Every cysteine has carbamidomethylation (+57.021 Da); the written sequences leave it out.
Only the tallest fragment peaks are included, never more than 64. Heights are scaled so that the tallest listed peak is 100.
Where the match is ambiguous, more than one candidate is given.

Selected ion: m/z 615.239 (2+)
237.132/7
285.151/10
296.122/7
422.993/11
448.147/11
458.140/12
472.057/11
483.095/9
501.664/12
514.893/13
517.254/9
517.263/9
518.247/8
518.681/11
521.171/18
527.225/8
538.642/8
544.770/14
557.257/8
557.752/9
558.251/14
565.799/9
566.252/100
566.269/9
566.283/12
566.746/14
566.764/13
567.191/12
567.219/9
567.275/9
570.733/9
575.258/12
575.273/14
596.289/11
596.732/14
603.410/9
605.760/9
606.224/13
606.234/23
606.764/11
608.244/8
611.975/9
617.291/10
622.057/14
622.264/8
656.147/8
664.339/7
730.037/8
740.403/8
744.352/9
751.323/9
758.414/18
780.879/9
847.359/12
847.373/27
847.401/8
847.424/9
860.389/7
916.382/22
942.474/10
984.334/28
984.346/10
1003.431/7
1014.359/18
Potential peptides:
* HS[+79.9663]S[+79.9663]PSGTVAAR 0.90
Modifications: phosphorylation on S2 and phosphorylation on S3
Matched intensity: 25%
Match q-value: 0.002
Measured neutral mass: 1228.463 Da
Matched peaks: 566.252 -> precursor-98^2, 984.334 -> b9, 606.234 -> precursor-18^2, 758.414 -> y8, 448.147 -> b8-18^2, 472.057 -> b3, 740.403 -> y8-18, 656.147 -> b5

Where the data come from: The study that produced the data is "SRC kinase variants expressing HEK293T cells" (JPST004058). The sample comes from Homo sapiens. The sample: strain: HEK293T; material: cell lysate; extract: TiO2 phosphopeptide enrichment; genotype: GFP only (control). The enzyme used for digestion was trypsin.